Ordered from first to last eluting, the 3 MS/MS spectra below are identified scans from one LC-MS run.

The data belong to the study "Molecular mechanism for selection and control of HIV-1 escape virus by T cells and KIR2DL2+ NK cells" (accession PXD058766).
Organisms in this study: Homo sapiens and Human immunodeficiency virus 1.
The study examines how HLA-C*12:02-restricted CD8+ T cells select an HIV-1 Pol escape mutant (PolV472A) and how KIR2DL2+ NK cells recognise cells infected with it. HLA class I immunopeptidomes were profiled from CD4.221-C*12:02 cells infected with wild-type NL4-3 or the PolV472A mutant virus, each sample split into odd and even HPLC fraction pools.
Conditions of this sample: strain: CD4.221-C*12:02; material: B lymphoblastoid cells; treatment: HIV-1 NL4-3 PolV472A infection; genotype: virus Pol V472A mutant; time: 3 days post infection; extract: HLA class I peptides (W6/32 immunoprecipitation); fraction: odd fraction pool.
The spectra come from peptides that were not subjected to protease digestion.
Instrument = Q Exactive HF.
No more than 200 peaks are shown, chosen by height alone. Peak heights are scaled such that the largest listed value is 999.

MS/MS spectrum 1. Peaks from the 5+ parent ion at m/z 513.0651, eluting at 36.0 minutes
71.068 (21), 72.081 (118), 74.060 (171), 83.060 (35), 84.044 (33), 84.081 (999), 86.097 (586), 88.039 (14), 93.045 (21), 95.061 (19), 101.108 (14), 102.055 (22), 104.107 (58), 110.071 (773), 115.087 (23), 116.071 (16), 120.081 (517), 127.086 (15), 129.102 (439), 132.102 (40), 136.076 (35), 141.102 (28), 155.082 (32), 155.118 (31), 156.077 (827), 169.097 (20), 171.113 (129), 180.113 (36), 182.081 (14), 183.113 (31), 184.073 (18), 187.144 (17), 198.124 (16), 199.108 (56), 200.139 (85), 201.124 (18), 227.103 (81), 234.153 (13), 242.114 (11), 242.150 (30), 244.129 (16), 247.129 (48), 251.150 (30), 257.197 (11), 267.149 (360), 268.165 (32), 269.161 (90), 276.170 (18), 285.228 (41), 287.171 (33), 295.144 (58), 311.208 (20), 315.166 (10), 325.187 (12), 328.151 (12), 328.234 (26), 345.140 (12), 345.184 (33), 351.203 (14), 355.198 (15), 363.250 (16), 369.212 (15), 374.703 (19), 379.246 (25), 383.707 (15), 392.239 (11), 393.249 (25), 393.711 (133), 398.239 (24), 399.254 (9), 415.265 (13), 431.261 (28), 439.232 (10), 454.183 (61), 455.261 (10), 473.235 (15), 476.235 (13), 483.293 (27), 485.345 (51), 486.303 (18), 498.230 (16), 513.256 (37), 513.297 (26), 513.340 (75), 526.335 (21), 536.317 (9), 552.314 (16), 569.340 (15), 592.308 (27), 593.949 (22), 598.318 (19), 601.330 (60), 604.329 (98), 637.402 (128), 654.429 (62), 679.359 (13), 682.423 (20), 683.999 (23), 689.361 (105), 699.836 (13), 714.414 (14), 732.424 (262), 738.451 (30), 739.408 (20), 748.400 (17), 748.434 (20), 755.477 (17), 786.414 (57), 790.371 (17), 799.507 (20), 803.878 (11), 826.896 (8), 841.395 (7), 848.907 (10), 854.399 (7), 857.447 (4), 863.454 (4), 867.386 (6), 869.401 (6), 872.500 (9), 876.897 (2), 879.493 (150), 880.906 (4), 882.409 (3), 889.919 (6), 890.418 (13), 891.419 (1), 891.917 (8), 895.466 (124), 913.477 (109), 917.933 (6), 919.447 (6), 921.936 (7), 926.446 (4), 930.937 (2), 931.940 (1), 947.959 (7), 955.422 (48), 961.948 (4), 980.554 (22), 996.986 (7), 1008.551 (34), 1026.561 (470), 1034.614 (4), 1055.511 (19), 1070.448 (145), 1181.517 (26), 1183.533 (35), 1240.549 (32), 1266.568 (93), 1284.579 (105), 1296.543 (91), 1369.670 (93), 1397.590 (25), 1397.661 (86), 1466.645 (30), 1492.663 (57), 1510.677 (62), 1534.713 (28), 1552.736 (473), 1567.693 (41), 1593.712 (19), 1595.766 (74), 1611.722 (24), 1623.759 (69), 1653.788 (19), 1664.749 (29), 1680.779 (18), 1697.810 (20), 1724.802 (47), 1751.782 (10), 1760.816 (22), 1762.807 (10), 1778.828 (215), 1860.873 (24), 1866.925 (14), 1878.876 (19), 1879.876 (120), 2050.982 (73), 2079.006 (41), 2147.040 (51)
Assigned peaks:
156.077,y1 +H
269.161,y2 +L
483.293,y4 +LT
242.150,y4 2+
598.318,y5 +D
1055.511,y9
1552.736,y13
841.395,y14 2+ +E
1778.828,y15 +P
889.919,y15 2+
1879.876,y16 +T
996.986,y17 2+ +L
683.999,y18 3+ +G
2147.040,y19 +P
473.235,y21 5+ +KS
200.139,b2 +KA
328.234,b3 +K
415.265,b4 +S
569.340,b6 +PG
682.423,b7 +L
392.239,b8 2+ +T
2079.006,b19
251.150,y2-H2O
1534.713,y13-H2O
1664.749,y14-NH3
1760.816,y15-H2O
880.906,y15-H2O 2+
183.113,b2-NH3
311.208,b3-NH3
398.239,b4-NH3
552.314,b6-NH3
276.170,b6-H2O 2+
101.108,a1
654.429,a7
242.114,internal SPG
268.165,internal PGL
287.171,internal AKS
328.151,internal TPE
355.198,internal SPGL
369.212,internal PGLT
498.230,internal PRED
74.060,imm(T)
84.044,imm(E-H2O)
84.081,imm(K-NH3)
86.097,imm(L/I)
88.039,imm(D)
102.055,imm(E)
110.071,imm(H)
890.418,y15 2+ isotope
Interpretation: KAKSPGLTPEPREDREGDDLTLH (secure)
Modifications: none
Mass error: +0.4 ppm
Protein match: P-selectin glycoprotein ligand 1 (SELPLG, Q14242)
Neutral mass: 2560.289 Da
Order not fixed by the main ion series: K1-A2, P11-D14, R15-D18, L20-T21

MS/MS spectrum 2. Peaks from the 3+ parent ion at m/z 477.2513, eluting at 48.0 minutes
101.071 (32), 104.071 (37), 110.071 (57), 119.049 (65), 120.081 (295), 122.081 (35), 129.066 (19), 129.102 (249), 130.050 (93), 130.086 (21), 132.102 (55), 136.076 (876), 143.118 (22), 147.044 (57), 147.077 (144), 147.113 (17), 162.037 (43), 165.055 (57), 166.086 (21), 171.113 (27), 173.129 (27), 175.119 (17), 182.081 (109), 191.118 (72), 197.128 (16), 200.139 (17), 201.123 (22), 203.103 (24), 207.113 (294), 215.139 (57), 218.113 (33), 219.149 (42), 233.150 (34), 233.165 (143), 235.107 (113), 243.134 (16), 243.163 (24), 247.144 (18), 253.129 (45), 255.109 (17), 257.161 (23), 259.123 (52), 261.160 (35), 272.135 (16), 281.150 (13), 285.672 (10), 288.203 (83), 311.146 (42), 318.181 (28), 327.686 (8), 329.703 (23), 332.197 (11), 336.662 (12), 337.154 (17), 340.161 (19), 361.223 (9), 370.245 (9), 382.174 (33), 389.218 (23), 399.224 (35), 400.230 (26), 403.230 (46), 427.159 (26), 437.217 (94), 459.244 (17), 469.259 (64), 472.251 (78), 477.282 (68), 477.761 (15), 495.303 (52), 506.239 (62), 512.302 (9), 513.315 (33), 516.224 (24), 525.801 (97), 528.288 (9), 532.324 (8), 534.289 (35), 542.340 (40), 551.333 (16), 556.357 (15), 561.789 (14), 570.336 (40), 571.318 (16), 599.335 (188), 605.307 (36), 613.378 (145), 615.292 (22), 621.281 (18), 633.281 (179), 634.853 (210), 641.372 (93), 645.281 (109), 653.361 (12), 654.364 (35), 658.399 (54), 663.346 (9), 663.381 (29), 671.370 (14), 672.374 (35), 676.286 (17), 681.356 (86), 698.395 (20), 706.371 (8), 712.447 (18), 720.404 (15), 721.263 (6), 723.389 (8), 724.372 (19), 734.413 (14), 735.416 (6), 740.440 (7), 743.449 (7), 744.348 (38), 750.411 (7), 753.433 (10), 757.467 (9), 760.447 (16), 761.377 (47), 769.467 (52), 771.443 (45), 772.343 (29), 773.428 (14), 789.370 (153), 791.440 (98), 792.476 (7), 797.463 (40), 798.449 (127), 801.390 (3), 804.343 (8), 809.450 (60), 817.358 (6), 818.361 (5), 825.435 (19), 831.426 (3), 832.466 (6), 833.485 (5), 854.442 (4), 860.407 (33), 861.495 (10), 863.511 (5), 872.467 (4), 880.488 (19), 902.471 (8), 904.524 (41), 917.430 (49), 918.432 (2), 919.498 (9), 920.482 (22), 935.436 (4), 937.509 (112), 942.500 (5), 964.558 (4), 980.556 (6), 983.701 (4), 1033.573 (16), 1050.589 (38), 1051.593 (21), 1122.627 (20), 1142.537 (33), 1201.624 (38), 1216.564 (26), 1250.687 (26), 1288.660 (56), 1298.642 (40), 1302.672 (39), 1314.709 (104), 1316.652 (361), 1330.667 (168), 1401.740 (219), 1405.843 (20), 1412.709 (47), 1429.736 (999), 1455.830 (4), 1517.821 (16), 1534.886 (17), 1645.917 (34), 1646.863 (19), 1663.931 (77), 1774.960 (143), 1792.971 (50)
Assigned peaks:
513.315,y5
257.161,y5 2+
570.336,y6 +G
285.672,y6 2+
641.372,y7 +A
809.450,y9 +PA
937.509,y10 +Q
469.259,y10 2+
1050.589,y11 +L
525.801,y11 2+
621.281,b5
789.370,b7 +PA
860.407,b8 +A
917.430,b9 +G
920.482,y10-NH3
1033.573,y11-NH3
663.346,y13-NH3 2+
772.343,b7-NH3
761.377,a7
1429.736,precursor
101.071,imm(Q)
136.076,imm(Y)
918.432,b9 isotope
1051.593,y11 isotope
Interpretation: SYELQPAAGGARIP (probable)
Modifications: none
Mass error: -2.8 ppm
Protein match: Protocadherin alpha-1 (PCDHA1, Q9Y5I3)
Neutral mass: 1428.732 Da
Order not fixed by the main ion series: S1-E3, P6-A7, G10-P14

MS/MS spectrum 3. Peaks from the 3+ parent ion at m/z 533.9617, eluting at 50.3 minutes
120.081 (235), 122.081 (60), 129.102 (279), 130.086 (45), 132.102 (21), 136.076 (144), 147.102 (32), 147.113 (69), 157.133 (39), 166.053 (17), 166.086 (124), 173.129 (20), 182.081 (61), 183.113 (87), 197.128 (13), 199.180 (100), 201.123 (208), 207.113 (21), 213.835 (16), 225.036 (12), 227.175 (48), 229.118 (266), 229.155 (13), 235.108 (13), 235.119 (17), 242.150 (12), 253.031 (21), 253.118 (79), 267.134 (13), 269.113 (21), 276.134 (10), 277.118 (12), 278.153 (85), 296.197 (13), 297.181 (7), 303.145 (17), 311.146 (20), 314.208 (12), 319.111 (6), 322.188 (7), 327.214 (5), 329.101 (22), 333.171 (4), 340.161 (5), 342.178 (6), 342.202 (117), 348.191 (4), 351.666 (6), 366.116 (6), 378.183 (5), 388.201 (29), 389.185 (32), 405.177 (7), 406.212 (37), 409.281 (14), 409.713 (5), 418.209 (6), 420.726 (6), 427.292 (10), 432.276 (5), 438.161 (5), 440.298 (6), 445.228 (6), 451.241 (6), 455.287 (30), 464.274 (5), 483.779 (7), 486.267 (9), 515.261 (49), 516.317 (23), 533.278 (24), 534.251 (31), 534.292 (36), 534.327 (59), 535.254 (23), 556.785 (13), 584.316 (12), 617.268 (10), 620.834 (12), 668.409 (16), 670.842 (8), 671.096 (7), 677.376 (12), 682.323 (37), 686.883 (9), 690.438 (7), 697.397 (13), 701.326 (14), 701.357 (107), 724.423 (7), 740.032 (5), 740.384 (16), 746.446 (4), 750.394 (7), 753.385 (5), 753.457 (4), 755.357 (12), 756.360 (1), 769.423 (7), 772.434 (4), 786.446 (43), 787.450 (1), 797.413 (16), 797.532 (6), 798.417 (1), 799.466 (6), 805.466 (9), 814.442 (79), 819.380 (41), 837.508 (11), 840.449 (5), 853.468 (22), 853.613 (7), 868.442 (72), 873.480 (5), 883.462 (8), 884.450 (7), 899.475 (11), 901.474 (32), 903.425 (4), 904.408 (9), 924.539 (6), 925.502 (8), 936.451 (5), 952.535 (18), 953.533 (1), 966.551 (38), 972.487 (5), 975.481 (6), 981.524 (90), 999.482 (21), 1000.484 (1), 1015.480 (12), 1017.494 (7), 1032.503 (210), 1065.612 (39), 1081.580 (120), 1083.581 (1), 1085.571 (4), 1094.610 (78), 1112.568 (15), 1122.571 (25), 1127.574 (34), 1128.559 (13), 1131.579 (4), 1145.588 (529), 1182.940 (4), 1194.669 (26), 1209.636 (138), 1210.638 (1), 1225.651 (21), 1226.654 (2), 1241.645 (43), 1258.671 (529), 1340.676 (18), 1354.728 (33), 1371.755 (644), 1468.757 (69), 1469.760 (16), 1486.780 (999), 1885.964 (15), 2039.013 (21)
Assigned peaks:
147.113,y1 +K
278.153,y2 +M
406.212,y3 +Q
682.323,y5 +FE
819.380,y6 +H
975.481,y7 +R
1032.503,y8 +G
1145.588,y9 +L
1258.671,y10 +I
1371.755,y11 +I
1486.780,y12 +D
229.118,b2 +ID
342.202,b3 +I
455.287,b4 +I
1065.612,b9
1194.669,b10 +E
129.102,y1-H2O
130.086,y1-NH3
388.201,y3-H2O
389.185,y3-NH3
1015.480,y8-NH3
1127.574,y9-H2O
1128.559,y9-NH3
1241.645,y10-NH3
620.834,y10-H2O 2+
1354.728,y11-NH3
677.376,y11-H2O 2+
201.123,a2
314.208,a3
427.292,a4
199.180,internal II-CO
227.175,internal II
277.118,internal FE
327.214,internal LGR
405.177,internal FEQ
440.298,internal ILGR
464.274,internal LGRH
120.081,imm(F)
Interpretation: IDIILGRHFEQMK (secure)
Modifications: none
Mass error: +1.9 ppm
Protein match: Adenosylhomocysteinase (AHCY, P23526)
Neutral mass: 1598.863 Da
Order not fixed by the main ion series: none